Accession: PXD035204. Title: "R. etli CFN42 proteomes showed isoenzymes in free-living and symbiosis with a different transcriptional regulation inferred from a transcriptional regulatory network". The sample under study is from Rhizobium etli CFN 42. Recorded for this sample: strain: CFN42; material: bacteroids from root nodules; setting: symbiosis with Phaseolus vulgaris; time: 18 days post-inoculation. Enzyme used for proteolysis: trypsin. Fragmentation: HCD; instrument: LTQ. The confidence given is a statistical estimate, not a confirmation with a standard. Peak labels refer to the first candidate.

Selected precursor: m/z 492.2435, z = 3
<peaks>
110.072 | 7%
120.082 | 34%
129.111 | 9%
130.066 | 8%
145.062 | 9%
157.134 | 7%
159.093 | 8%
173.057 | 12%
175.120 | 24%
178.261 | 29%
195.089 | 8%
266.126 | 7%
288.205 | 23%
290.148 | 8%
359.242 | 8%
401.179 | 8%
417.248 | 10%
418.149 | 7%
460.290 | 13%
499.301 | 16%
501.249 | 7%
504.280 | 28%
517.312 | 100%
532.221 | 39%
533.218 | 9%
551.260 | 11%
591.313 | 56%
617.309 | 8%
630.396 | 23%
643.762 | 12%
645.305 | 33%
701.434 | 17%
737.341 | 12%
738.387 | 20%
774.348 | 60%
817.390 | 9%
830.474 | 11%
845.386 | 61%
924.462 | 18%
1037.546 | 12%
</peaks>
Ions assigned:
y1	175.120
y2	288.205
y3	417.248
y4	504.280
y5	591.313
y6	738.387
y7	924.462
y8	1037.546
b2	173.057
b6	551.260
b7	737.341
a2	145.062
int AGH	266.126
Imm-H	110.072
Imm-F	120.082
Imm-W	159.093
Call: DGAGHLWFSSEIR
Confidence in the match: confident, 99%
Other contenders: none in contention
PTMs: none | Elemental formula: C66H95N19O20 | Calculated mass: 1473.7001 Da | Precursor error: +5.8 ppm | Explained intensity: 36% | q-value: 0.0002 | Protein: asparagine synthase (glutamine-hydrolyzing) (asnB, Q2KC64) | Residues: 152-164 | Organism: Rhizobium etli | Observed mass: 1473.709 Da | Residues the ladder does not order: D1-G2, A3-H5
Probable co-eluting peptide: RDEMIEALGTIAR/3 at m/z 492.26, with y3 359.242, b3 401.179, y4 460.290, y5 517.312, b4 532.221, y6 630.396, b5 645.305, y7 701.434, b6 774.348, y8 830.474, b7 845.386